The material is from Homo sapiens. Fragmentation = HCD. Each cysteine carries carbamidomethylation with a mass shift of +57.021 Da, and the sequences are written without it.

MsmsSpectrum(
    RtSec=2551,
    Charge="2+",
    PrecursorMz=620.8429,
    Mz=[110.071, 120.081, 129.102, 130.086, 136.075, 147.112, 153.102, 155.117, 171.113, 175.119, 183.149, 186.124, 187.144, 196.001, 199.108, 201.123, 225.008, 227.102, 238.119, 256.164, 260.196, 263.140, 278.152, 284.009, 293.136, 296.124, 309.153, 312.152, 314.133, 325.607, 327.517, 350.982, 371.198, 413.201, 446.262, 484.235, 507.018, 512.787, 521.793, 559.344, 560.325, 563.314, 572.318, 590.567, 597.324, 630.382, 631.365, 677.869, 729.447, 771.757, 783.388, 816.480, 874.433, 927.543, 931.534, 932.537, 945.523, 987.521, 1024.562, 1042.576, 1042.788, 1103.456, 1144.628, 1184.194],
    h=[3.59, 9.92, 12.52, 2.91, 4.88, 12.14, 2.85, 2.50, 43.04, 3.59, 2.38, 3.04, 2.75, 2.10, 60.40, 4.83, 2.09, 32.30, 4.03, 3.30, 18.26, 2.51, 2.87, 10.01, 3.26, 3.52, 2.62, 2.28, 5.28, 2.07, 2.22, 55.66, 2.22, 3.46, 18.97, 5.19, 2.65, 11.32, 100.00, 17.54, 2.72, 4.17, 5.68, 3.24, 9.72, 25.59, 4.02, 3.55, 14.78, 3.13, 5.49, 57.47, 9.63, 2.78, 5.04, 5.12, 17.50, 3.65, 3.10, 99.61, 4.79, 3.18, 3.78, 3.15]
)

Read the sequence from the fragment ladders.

Precursor m/z 620.8429 at 2+ works out to 1239.671 Da neutral mass.

Stepping through the y ions from the C-terminus, beginning from water plus a proton (19.018):
y1 147.112: +128.094 = K
y2 260.196: +113.084 = L/I
y 446.262: +186.066 = a gap, perhaps W, or A + D, or E + G
y 559.344: +113.082 = L/I
y 630.382: +71.038 = A
y 729.447: +99.065 = V
y 816.480: +87.033 = S
y 945.523: +129.043 = E
y 1042.576: +97.053 = P
The last y ion falls 198.10 short of MH+, which corresponds to a gap, perhaps P + T

That gives <gap 198.10>PESVAL<gap 186.066>LK; these steps do not settle the rest. Leu and Ile weigh the same, so both are written L.

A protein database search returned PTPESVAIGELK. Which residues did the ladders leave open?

PT accounts for the 198.10 gap (calc. 198.100).
GE accounts for the 186.066 gap (calc. 186.064).
Peptide mass: 1239.671 Da (calculated).

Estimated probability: 99%
Peak identities:
521.793	y10^2
1042.576	y10
199.108	b2
816.480	y8
171.113	a2
227.102	internal PE
630.382	y6
446.262	y4
260.196	y2
559.344	y5
945.523	y9
729.447	y7
129.102	y1-18
147.112	y1
512.787	y10-18^2
597.324	internal PESVAI
572.318	y11^2
314.133	internal PES
563.314	y11-18^2
296.124	internal PES-18
413.201	internal PESV
1024.562	y10-18
130.086	y1-17
278.152	b3-18